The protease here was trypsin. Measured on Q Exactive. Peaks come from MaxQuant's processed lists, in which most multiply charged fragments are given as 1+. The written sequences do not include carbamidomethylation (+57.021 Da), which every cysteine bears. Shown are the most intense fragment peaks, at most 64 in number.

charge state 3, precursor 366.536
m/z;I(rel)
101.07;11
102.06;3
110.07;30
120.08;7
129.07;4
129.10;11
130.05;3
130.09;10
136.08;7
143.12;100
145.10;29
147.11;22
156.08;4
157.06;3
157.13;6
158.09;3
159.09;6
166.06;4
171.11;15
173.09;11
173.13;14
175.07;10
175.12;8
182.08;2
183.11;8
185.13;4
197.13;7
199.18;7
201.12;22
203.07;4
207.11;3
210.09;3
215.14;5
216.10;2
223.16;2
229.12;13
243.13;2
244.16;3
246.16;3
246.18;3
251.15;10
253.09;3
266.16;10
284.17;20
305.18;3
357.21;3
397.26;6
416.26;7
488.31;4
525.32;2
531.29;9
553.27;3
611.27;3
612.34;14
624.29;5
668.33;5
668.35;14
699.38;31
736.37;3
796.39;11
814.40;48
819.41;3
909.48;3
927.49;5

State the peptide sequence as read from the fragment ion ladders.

The precursor ion (m/z 366.536, charge 3+) has a neutral mass of 1096.586 Da.

For the y series, read from the C-terminus and start from water plus a proton (19.018):
y1 147.11: +128.09 = K
y2 284.17: +137.06 = H
y3 397.26: +113.09 = L/I
y4 525.32: +128.06 = Q
y5 612.34: +87.02 = S
y6 699.38: +87.04 = S
y7 814.40: +115.02 = D
y8 927.49: +113.09 = L/I
Final y -> MH+: 170.10 = possibly A + V, or G + L/I

Partial sequence: [170.10 Da]LDSSQLHK. Read L as L or I.

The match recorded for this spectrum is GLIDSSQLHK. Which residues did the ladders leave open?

170.10 = GL (calculated 170.106)
Calculated mass 1096.588 Da; observed 1096.586 Da.

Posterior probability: 99%
Matched peaks:
101.07 imm. Q
110.07 imm. H
129.10 y_1-H2O+
130.09 y_1-NH3+
143.12 a_2+
147.11 y_1+
157.06 internal-SS-H2O
171.11 b_2+
175.07 internal-SS
201.12 internal-ID-CO
203.07 internal-DS
216.10 internal-SQ
223.16 internal-LH-CO
229.12 internal-ID
251.15 internal-LH
266.16 y_2-H2O+
284.17 y_2+
397.26 y_3+
525.32 y_4+
612.34 y_5+
699.38 y_6+
796.39 y_7-H2O+
814.40 y_7+
909.48 y_8-H2O+
927.49 y_8+